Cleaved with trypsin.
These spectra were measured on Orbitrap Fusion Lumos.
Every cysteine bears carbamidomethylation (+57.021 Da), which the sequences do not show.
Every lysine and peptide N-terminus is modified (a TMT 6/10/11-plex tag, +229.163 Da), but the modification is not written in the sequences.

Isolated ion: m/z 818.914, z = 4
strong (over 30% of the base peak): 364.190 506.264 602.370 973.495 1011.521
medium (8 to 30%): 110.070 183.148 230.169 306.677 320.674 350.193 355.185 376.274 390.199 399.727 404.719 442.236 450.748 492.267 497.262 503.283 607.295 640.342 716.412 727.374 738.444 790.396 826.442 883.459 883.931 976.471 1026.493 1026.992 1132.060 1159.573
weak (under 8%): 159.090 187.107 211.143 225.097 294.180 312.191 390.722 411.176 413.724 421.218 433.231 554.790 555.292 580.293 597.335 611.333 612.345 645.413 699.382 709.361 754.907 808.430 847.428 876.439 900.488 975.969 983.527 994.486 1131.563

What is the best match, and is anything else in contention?
CLHSVGQPLTGQGEPVSHWPCNPEK (firm)

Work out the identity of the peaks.
110.070 H immonium
159.090 W immonium
183.148 PL-CO internal
187.107 SV internal
211.143 PL internal
225.097 HS internal
230.169 whole tag
294.180 PLT-H2O internal
312.191 PLT internal
320.674 b3²⁺
350.193 y4-NH3²⁺
355.185 b4-H2O²⁺
364.190 b4²⁺
376.274 y1
390.199 b1
404.719 b5-H2O²⁺
411.176 SHW internal
413.724 b5²⁺
421.218 PVSH internal
433.231 b6-H2O²⁺
442.236 b6²⁺
497.262 b7-H2O²⁺
503.283 b2
506.264 b7²⁺
554.790 b8²⁺
555.292 b8²⁺ isotope
580.293 y7²⁺
602.370 y3
607.295 PVSHW internal
611.333 b9²⁺
612.345 a3
640.342 b3
699.382 y4-NH3
709.361 b4-H2O
716.412 y4
727.374 b4
790.396 y11²⁺
808.430 b5-H2O
826.442 b5
847.428 b14²⁺
876.439 y5
883.459 b6
973.495 y6
975.969 y15²⁺
976.471 y15²⁺ isotope
983.527 a7
994.486 b7-NH3
1011.521 b7
1026.493 y16²⁺
1026.992 y16²⁺ isotope
1131.563 y18²⁺
1159.573 y7